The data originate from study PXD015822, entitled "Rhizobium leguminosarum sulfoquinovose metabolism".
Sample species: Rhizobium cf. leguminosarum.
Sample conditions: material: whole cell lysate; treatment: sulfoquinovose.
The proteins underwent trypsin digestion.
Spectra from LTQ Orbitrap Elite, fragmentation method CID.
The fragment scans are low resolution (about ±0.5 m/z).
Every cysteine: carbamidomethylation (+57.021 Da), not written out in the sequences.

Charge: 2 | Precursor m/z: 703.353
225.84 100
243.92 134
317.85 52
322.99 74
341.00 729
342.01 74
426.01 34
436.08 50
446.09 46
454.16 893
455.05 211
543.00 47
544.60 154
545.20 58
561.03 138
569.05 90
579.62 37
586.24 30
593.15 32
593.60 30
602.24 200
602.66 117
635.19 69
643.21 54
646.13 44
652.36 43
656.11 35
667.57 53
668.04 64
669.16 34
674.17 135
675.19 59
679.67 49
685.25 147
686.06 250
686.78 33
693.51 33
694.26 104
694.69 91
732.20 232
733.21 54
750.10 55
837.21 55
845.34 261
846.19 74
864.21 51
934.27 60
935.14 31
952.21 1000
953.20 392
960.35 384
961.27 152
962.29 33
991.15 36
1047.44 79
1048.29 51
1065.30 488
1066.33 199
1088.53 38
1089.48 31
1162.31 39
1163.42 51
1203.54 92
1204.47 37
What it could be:
1) AMDKDLYDLPPK - 99%
Modifications: none
Calculated mass: 1404.6959 Da
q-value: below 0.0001
Measured neutral mass: 1404.691 Da
Residues the ladder does not order: A1-M2, P11-K12
Marked peaks:
225.84 100 = ?
243.92 134 = y2+
317.85 52 = b3+
322.99 74 = y3-H2O+
341.00 729 = y3+
342.01 74 = ?
426.01 34 = ?
436.08 50 = y4-H2O+
446.09 46 = b4+
454.16 893 = y4+
455.05 211 = y4+ 13C
543.00 47 = b5-H2O+
544.60 154 = y9++
545.20 58 = ?
561.03 138 = b5+
569.05 90 = y5+
579.62 37 = ?
586.24 30 = ?
593.15 32 = ?
593.60 30 = ?
602.24 200 = y10++
602.66 117 = ?
635.19 69 = ?
643.21 54 = ?
646.13 44 = a6+
652.36 43 = ?
656.11 35 = b6-H2O+
667.57 53 = ?
668.04 64 = ?
669.16 34 = ?
674.17 135 = b6+
675.19 59 = b6+ 13C
679.67 49 = ?
685.25 147 = ?
686.06 250 = ?
686.78 33 = ?
693.51 33 = ?
694.26 104 = precursor-H2O++
694.69 91 = ?
732.20 232 = y6+
733.21 54 = y6+ 13C
750.10 55 = ?
837.21 55 = b7+
845.34 261 = y7+
846.19 74 = y7+ 13C
864.21 51 = ?
934.27 60 = b8-H2O+
935.14 31 = ?
952.21 1000 = b8+
953.20 392 = b8+ 13C
960.35 384 = y8+
961.27 152 = y8+ 13C
962.29 33 = ?
991.15 36 = ?
1047.44 79 = b9-H2O+
1048.29 51 = ?
1065.30 488 = b9+
1066.33 199 = b9+ 13C
1088.53 38 = y9+
1089.48 31 = y9+ 13C
1162.31 39 = b10+
1163.42 51 = ?
1203.54 92 = y10+
1204.47 37 = y10+ 13C